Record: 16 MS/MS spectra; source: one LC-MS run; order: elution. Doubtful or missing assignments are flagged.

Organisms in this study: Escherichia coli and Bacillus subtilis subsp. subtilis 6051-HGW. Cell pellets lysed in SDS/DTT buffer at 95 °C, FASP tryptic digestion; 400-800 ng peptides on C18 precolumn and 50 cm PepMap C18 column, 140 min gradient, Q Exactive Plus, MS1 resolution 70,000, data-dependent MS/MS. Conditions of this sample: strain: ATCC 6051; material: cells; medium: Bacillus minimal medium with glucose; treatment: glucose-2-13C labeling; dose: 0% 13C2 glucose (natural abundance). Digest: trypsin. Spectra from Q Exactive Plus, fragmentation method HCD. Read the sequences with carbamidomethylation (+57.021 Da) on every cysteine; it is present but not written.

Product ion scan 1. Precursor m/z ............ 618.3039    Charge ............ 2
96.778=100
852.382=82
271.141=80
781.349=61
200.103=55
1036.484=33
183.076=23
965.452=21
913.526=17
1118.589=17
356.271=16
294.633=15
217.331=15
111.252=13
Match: AQAIAYANEER [0.90]
Modifications: none
Molecular formula: C52H82N16O19
Precursor error: -0.8 ppm
Bond coverage: 4 of 10
From protein: ATP phosphoribosyltransferase regulatory subunit (hisZ, O34459)
Position in protein: 341-351
Precursor neutral mass: 1234.593 Da
Marked peaks:
y6 781.35
y7 852.38
b2 200.10
b3 271.14
b2-NH3 183.08

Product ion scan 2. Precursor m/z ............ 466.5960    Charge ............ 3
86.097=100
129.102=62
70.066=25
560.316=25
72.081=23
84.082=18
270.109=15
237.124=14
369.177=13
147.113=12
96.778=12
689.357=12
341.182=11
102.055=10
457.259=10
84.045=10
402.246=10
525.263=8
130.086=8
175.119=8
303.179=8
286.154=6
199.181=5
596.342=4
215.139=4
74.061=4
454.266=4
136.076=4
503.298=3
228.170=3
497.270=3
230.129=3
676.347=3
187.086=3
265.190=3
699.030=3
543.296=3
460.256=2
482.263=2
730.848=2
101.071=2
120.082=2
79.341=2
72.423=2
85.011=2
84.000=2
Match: VKPGDVLEGTVQR [0.99]
Modifications: none
Molecular formula: C60H104N18O20
Precursor error: -0.9 ppm
Bond coverage: 9 of 12
From protein: Small ribosomal subunit protein bS1 homolog (ypfD, P38494)
Position in protein: 270-282
Precursor neutral mass: 1396.766 Da
Marked peaks:
y1 175.12
y2 303.18
y3 402.25
y4 503.30
y5 560.32
y6 689.36
b2 228.17
b5 497.27
b6 596.34
y2-NH3 286.15
y5-NH3 543.30
PGD internal 270.11
PGDV internal 369.18
PGDVL internal 482.26
P immonium 70.07
V immonium 72.08
T immonium 74.06
E-H2O immonium 84.05
K-NH3 immonium 84.08
L/I immonium 86.10
Q immonium 101.07
E immonium 102.06

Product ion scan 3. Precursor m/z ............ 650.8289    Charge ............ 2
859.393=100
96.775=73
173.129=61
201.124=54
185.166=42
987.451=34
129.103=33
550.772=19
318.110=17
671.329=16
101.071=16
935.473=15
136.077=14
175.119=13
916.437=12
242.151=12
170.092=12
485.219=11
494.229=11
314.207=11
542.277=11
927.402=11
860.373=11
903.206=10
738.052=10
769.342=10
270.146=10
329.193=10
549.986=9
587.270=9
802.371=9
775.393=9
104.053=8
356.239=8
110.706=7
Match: SLLQGMEMVHR [0.99]
Modifications: none
Molecular formula: C54H93N17O16S2
Precursor error: +0.4 ppm
Bond coverage: 6 of 10
From protein: Protein GrpE (grpE, P15874)
Position in protein: 111-121
Precursor neutral mass: 1299.643 Da
Marked peaks:
y1 175.12
y5 671.33
y6 802.37
y7 859.39
y8 987.45
y8^2 494.23
y9^2 550.77
b2 201.12
b3 314.21
y8-H2O^2 485.22
a2 173.13
LQ internal 242.15
GME internal 318.11
Q immonium 101.07
M immonium 104.05

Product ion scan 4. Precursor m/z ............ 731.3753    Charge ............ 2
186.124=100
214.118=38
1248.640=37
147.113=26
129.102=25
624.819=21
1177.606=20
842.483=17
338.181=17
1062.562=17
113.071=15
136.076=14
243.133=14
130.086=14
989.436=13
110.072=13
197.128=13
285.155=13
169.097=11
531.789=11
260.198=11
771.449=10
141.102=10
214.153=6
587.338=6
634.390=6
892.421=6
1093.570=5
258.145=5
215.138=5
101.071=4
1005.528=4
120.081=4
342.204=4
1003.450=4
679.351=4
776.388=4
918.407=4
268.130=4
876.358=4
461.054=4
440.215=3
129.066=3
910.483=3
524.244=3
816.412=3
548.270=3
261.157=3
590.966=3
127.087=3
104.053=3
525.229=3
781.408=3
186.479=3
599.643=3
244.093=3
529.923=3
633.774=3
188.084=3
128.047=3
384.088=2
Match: NVADGYAHNFLIK [0.99]
Modifications: none
Molecular formula: C67H100N18O19
Precursor error: -3.5 ppm
Bond coverage: 8 of 12
From protein: Large ribosomal subunit protein bL9 (rplI, P37437)
Position in protein: 20-32
Precursor neutral mass: 1460.736 Da
Marked peaks:
y1 147.11
y2 260.20
y5 634.39
y6 771.45
y7 842.48
y9 1062.56
y9^2 531.79
y10 1177.61
y11 1248.64
y11^2 624.82
b2 214.12
b3 285.16
y1-H2O 129.10
y1-NH3 130.09
b3-NH3 268.13
a2 186.12
ADG internal 244.09
FL internal 261.16
H immonium 110.07
F immonium 120.08
Y immonium 136.08

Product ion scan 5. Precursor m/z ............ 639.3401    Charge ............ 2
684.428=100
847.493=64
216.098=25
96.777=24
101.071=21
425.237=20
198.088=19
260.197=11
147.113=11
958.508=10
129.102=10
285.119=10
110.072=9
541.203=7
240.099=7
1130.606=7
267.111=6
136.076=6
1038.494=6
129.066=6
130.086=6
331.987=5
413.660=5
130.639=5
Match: AGSSQYPIDVLK [0.99]
Modifications: none
Molecular formula: C57H92N14O19
Precursor error: -0.5 ppm
Bond coverage: 6 of 11
From protein: Oligopeptidase PepF (pepF, O31605)
Position in protein: 623-634
Precursor neutral mass: 1276.666 Da
Marked peaks:
y1 147.11
y2 260.20
y6 684.43
y7 847.49
b2 129.07
b3 216.10
y1-H2O 129.10
y1-NH3 130.09
b3-H2O 198.09
b4-H2O 285.12
a2 101.07
PIDV internal 425.24
Y immonium 136.08

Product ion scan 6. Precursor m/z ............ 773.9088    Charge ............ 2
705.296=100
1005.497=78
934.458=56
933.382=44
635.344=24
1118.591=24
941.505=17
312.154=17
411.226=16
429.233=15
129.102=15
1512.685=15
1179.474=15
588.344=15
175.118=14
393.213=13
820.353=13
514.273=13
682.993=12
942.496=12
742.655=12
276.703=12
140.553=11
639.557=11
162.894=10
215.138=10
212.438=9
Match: ELSVLAGNQPYVEK [0.90]
Modifications: none
Molecular formula: C69H111N17O23
Precursor error: -0.5 ppm
Bond coverage: 4 of 13
From protein: FMN reductase (NADPH) (nfrA1, P39605)
Position in protein: 59-72
Precursor neutral mass: 1545.803 Da
Marked peaks:
y5 635.34
y8 934.46
y9 1005.50
y10 1118.59
b4 429.23
y1-H2O 129.10
b3-H2O 312.15
b4-H2O 411.23
a2 215.14

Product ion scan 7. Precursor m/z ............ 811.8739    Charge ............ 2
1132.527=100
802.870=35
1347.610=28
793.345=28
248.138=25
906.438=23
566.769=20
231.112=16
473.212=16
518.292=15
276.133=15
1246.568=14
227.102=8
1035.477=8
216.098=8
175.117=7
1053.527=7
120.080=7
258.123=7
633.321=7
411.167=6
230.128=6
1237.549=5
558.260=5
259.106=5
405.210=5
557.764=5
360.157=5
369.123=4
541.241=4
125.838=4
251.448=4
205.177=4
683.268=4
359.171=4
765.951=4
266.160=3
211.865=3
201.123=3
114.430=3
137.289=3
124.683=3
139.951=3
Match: QFTNPELCDITER [0.99]
Modifications: only the fixed ones
Molecular formula: C68H107N19O25S
Precursor error: -4.5 ppm
Bond coverage: 10 of 12
From protein: Methylthioribose kinase (mtnK, O31663)
Position in protein: 167-179
Precursor neutral mass: 1621.733 Da
Marked peaks:
y1 175.12
y3 405.21
y4 518.29
y5 633.32
y6 793.35
y7 906.44
y8 1035.48
y9 1132.53
y9^2 566.77
y10 1246.57
y11 1347.61
b2 276.13
y9-H2O^2 557.76
y9-NH3^2 558.26
b2-H2O 258.12
b2-NH3 259.11
b3-H2O 359.17
b3-NH3 360.16
b4-H2O 473.21
a2 248.14
precursor-H2O^2 802.87
TN internal 216.10
PE internal 227.10
F immonium 120.08

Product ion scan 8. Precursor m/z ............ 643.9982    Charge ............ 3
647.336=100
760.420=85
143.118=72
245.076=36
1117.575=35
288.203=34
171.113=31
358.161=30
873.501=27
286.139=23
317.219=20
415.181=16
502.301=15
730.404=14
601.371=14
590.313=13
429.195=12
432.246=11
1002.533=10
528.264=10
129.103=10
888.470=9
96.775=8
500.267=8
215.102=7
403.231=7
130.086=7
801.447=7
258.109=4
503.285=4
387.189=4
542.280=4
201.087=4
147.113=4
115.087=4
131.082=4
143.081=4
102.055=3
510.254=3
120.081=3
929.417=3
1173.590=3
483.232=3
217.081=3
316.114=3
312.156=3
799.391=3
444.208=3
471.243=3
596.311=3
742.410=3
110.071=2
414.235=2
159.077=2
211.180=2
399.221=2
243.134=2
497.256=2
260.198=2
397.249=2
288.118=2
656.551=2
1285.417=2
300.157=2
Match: AADELEKDGISAEVVDLR [0.90]
Modifications: none
Molecular formula: C81H136N22O32
Precursor error: +1.9 ppm
Bond coverage: 11 of 17
From protein: Pyruvate dehydrogenase E1 component subunit beta (pdhB, P21882)
Position in protein: 220-237
Precursor neutral mass: 1928.973 Da
Marked peaks:
y2 288.20
y3 403.23
y4 502.30
y5 601.37
y6 730.40
y7 801.45
y8 888.47
y11 1173.59
b2 143.08
b3 258.11
b9 929.42
a2 115.09
E immonium 102.06
Likely also present: AVDELLGSADGLK [z=2] - y1 147.11, b2 171.11, y2 260.20, b3 286.14, y3 317.22, b4 415.18, y4 432.25, y5 503.29, b5 528.26, y6 590.31, y7 647.34, y8 760.42, y9 873.50, y11 1117.58

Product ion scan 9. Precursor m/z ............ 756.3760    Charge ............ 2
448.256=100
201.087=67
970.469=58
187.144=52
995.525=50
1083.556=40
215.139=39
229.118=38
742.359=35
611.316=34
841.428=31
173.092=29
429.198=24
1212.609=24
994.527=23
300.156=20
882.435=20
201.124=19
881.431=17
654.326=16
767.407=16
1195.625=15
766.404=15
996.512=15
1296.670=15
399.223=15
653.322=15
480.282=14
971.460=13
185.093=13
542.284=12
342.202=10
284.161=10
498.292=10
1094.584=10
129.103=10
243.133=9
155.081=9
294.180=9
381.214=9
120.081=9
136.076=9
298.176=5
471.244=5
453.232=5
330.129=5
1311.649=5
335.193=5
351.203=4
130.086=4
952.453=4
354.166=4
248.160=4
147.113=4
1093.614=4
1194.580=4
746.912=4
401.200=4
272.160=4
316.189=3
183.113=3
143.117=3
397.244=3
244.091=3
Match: AEVEIEVMYPGFK [0.99]
Modifications: none
Molecular formula: C70H106N14O21S
Precursor error: -0.2 ppm
Bond coverage: 11 of 12
From protein: Uncharacterized protein YqjE (yqjE, P54542)
Position in protein: 278-290
Precursor neutral mass: 1510.737 Da
Marked peaks:
y1 147.11
y2 294.18
y3 351.20
y4 448.26
y5 611.32
y6 742.36
y7 841.43
y8 970.47
y9 1083.56
y10 1212.61
b2 201.09
b3 300.16
b4 429.20
b5 542.28
y1-H2O 129.10
y1-NH3 130.09
y8-H2O 952.45
y10-H2O 1194.58
b6-H2O 653.32
a2 173.09
a3 272.16
PG internal 155.08
EV-CO internal 201.12
EV internal 229.12
EI internal 243.13
VEI internal 342.20
EVEI internal 471.24
F immonium 120.08
Y immonium 136.08
Likely also present: TLTTVIDIGNFSTK [z=2] - b2 215.14, y2 248.16, b3 316.19, y3 335.19, y8 881.43, y9 994.53

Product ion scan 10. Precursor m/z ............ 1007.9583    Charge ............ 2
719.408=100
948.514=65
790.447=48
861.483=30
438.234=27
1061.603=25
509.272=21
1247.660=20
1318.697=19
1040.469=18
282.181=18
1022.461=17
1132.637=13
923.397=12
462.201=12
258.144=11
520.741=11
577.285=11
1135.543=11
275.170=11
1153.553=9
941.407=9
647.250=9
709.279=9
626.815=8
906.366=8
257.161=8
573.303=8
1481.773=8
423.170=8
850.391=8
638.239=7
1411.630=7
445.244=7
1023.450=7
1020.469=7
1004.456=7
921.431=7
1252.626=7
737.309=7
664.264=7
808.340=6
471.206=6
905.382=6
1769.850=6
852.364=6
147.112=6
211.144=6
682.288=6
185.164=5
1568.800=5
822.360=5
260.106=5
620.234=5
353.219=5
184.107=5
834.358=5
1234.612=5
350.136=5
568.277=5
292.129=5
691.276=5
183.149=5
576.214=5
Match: KIEENDQYYLDLLDDE [0.60]
Precursor neutral mass: 2013.902 Da
Marked peaks:
b8 1020.47
b11 1411.63
b3-H2O 353.22

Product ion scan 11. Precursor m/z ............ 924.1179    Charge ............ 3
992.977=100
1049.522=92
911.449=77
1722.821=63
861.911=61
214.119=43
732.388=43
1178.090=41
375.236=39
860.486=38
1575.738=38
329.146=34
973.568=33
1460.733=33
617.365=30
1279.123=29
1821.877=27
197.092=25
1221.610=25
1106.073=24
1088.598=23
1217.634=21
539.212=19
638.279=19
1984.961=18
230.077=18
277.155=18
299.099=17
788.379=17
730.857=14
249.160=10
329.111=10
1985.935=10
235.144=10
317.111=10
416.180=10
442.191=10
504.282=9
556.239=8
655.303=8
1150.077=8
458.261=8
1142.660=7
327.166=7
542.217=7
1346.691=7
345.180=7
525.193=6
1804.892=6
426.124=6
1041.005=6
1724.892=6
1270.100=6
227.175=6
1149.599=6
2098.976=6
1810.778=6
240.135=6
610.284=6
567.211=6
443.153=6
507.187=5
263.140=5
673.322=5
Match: VNDSGSIIYVFDNEEDIKDLESIR [0.99]
Modifications: none
Molecular formula: C120H188N30O45
Precursor error: -0.9 ppm
Bond coverage: 20 of 23
From protein: SPbeta prophage-derived uncharacterized lipoprotein YonS (yonS, O31942)
Position in protein: 154-177
Precursor neutral mass: 2769.332 Da
Marked peaks:
y3 375.24
y4 504.28
y5 617.37
y6 732.39
y7 860.49
y8 973.57
y9 1088.60
y10 1217.63
y11 1346.69
y12 1460.73
y12^2 730.86
y13 1575.74
y13^2 788.38
y14 1722.82
y14^2 861.91
y15 1821.88
y15^2 911.45
y16 1984.96
y16^2 992.98
y17^2 1049.52
y18^2 1106.07
y19^2 1149.60
y20^2 1178.09
y21^2 1221.61
y22^2 1279.12
b2 214.12
b3 329.15
b4 416.18
b7 673.32
y15-NH3 1804.89
y17-NH3^2 1041.01
y22-H2O^2 1270.10
b2-NH3 197.09
b6-H2O 542.22
b7-H2O 655.30
II internal 227.18
ND internal 230.08
YV-CO internal 235.14
IY-CO internal 249.16
YV internal 263.14
IY internal 277.16
NDS-H2O internal 299.10
NDS internal 317.11
SGSI internal 345.18

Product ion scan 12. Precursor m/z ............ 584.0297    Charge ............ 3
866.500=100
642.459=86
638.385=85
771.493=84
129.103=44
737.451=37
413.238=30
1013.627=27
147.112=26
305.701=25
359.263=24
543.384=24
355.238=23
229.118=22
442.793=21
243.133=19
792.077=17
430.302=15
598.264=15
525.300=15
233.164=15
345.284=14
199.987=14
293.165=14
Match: LPKDALVEIEVIALVK [0.99]
Modifications: none
Molecular formula: C82H144N18O23
Precursor error: +1.2 ppm
Bond coverage: 10 of 15
From protein: 2-iminobutanoate/2-iminopropanoate deaminase (ridA, P37552)
Position in protein: 110-125
Precursor neutral mass: 1749.067 Da
Marked peaks:
y1 147.11
y3 359.26
y4 430.30
y5 543.38
y6 642.46
y7 771.49
y8^2 442.79
y9 1013.63
b5 525.30
b6 638.39
b7 737.45
b8 866.50
y1-H2O 129.10
VE internal 229.12
EI internal 243.13
ALVE internal 413.24

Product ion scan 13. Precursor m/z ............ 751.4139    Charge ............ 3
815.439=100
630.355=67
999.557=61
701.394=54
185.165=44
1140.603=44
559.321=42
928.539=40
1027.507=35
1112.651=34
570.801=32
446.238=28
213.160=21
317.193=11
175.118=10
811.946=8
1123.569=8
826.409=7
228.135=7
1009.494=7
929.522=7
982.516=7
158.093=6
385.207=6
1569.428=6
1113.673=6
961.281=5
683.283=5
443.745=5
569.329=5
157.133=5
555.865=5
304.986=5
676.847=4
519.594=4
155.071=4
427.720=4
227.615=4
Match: VINGIADQTNLLALNAAIEAAR at M+1 [0.90]
Modifications: none
Molecular formula: C97H167N29O32
Bond coverage: 10 of 21
Precursor neutral mass: 2251.220 Da (M+1 peak)
Marked peaks:
y1 175.12
y3 317.19
y4 446.24
y5 559.32
y6 630.36
y7 701.39
y8 815.44
y10 999.56
y11 1112.65
b2 213.16
y1-NH3 158.09
b10-NH3 1009.49
a2 185.17
IN internal 228.14
AAIE internal 385.21

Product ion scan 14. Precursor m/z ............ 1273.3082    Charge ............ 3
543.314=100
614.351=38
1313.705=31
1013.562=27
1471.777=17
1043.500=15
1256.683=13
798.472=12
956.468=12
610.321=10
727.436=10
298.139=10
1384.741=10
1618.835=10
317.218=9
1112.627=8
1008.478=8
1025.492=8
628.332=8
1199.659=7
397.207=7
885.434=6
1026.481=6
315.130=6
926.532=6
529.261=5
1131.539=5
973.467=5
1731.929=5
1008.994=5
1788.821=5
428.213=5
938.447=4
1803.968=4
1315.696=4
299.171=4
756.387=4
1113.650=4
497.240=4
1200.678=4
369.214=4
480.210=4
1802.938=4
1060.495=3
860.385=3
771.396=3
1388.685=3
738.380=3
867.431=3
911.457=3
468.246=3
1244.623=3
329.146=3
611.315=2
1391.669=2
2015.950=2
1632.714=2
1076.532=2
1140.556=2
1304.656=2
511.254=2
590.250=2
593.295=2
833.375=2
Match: GQELTVQEASPESFEGVNIALFSAGGSVSQALAPEAVK [0.99]
Modifications: none
Molecular formula: C167H265N43O59
Precursor error: -0.8 ppm
Bond coverage: 26 of 37
From protein: Aspartate-semialdehyde dehydrogenase (asd, Q04797)
Position in protein: 51-88
Precursor neutral mass: 3816.903 Da
Marked peaks:
y3 317.22
y5 543.31
y6 614.35
y7 727.44
y8 798.47
y9 926.53
y10 1013.56
y11 1112.63
y12 1199.66
y13 1256.68
y14 1313.71
y15 1384.74
y16 1471.78
y17 1618.84
y18 1731.93
b3 315.13
b4 428.21
b5 529.26
b6 628.33
b7 756.39
b8 885.43
b9 956.47
b10 1043.50
b11 1140.56
b17 1788.82
b19 2015.95
b5-H2O 511.25
b6-H2O 610.32
b7-H2O 738.38
b9-H2O 938.45
b10-H2O 1025.49
b10-NH3 1026.48
APE internal 298.14
NIA internal 299.17
QEA internal 329.15
PEAV internal 397.21

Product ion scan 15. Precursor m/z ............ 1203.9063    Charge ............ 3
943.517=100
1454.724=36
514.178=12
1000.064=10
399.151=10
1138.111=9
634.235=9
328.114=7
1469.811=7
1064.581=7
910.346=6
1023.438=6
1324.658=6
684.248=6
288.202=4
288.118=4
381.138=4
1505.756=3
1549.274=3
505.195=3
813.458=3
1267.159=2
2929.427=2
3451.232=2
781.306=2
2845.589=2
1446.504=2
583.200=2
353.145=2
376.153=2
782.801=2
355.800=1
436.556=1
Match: (-17.03)-QDTADSTPYDEEFEIPYRPNLNVISALMEIR [0.90]
Modifications: cyclisation to pyroglutamate on the N-terminus
Molecular formula: C159H241N39O55S
Precursor error: -0.3 ppm
Bond coverage: 13 of 30
From protein: Succinate dehydrogenase iron-sulfur subunit (sdhB, P08066)
Position in protein: 14-44
Precursor neutral mass: 3608.697 Da
Marked peaks:
y2 288.20
y13 1469.81
y14^2 813.46
y16^2 943.52
y17^2 1000.06
y18^2 1064.58
y19^2 1138.11
y21^2 1267.16
y22^2 1324.66
y24^2 1454.72
b3 328.11
b4 399.15
b5 514.18
b4-H2O 381.14
b6-H2O 583.20
b7-H2O 684.25
b8-H2O 781.31
DTA internal 288.12
PYD internal 376.15
PYDE internal 505.20
PYDEE internal 634.24

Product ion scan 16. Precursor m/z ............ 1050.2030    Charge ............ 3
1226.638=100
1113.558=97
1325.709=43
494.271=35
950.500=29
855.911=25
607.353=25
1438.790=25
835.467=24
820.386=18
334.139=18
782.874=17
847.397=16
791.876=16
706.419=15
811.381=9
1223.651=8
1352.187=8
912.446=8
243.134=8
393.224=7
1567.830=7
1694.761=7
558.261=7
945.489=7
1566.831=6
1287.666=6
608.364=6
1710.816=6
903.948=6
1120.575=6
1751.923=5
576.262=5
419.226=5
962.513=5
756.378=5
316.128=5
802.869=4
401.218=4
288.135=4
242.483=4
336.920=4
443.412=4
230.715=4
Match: EGFLEQVNELTHNAGALVIYDEVITAFR [0.99]
Modifications: none
Molecular formula: C142H218N36O45
Precursor error: -0.2 ppm
Bond coverage: 15 of 27
From protein: Glutamate-1-semialdehyde 2,1-aminomutase 2 (gsaB, P71084)
Position in protein: 219-246
Precursor neutral mass: 3147.587 Da
Marked peaks:
y3 393.22
y4 494.27
y5 607.35
y6 706.42
y7 835.47
y8 950.50
y9 1113.56
y10 1226.64
y11 1325.71
y12 1438.79
y14 1566.83
y16 1751.92
b3 334.14
b5 576.26
b14^2 791.88
b15^2 820.39
b16 1710.82
b16^2 855.91
b17^2 912.45
b3-H2O 316.13
b5-H2O 558.26
b14-H2O^2 782.87
b15-H2O^2 811.38
b16-NH3^2 847.40
b17-NH3^2 903.95
LE internal 243.13
y14 iso1 1567.83